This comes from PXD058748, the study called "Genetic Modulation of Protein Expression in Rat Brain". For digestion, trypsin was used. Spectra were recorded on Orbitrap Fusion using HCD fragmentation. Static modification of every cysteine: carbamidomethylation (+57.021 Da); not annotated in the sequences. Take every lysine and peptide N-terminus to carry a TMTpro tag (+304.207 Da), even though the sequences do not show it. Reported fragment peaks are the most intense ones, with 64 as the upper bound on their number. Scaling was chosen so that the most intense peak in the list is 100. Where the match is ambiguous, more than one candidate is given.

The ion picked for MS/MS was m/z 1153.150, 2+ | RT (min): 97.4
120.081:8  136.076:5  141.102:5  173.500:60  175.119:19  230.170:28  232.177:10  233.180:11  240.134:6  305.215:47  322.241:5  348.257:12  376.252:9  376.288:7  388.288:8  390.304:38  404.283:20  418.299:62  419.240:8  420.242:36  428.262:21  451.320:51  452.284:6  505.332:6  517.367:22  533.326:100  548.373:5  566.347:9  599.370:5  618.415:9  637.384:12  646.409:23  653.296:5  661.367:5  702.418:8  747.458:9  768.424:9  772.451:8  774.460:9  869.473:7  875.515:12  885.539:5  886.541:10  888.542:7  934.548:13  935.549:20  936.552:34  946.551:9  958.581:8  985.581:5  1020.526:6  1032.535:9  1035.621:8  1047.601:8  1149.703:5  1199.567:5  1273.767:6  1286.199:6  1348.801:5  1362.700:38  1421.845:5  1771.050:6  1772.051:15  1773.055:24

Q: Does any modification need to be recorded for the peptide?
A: None.

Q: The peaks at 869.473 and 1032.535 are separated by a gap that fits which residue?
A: Peak-to-peak difference 163.062; matches tyrosine (Y), residue mass 163.063.

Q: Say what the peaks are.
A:
451.320  y1 +K
566.347  y2 +D
637.384  y3 +A
768.424  y4 +M
869.473  y5 +T
1032.535  y6 +Y
420.242  b1 +D
533.326  b2 +L
646.409  b3 +I
747.458  b4 +T
875.515  b5 +Q
946.551  b6 +A
1047.601  b7 +T
1273.767  b9 +LL
505.332  a2
618.415  a3
136.076  immonium Y
305.215  intact tag

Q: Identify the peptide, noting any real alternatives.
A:
1. DLITQATLLYTMADK [near certain, 99%]

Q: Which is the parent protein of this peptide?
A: RNA polymerase-associated protein CTR9 homolog (Ctr9, G3V897), residues 108 to 122 (shared; other genes: 1).

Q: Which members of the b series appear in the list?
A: b1, b2, b3, b4, b5, b6, b7 and b9.

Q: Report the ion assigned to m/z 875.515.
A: m/z 875.515 is b5: the first 5 residues (DLITQ), charge 1+.